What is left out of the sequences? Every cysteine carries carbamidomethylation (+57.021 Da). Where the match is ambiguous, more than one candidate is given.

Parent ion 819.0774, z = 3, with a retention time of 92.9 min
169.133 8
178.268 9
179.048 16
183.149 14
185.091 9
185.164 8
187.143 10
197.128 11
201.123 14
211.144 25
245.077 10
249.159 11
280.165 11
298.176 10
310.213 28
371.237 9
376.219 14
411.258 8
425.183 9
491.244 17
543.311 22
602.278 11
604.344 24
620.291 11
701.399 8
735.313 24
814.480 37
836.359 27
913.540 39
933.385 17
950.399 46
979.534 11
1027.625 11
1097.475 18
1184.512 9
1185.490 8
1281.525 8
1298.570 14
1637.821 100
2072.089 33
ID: YKVNVPLVLMNSFNTDEDTQK
Certainty: 99%
Alternative assignments: none in contention
Mods: none; Elemental formula: C108H171N27O36S; Error: +0.1 ppm
Fragment annotation:
169.133	int(VP-CO)
183.149	int(PL-CO)
197.128	int(VP)
211.144	int(PL)
245.077	int(DE)
310.213	int(VPL)
376.219	y3
491.244	y4
602.278	y5-H2O
604.344	b5
620.291	y5
701.399	b6
735.313	y6
814.480	b7
836.359	y7
913.540	b8
933.385	y8-NH3
950.399	y8
1097.475	y9
1184.512	y10
1281.525	y11-NH3
1298.570	y11

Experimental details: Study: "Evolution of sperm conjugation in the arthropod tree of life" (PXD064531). Digestion was done with trypsin. Analysis was carried out on Orbitrap Fusion Lumos.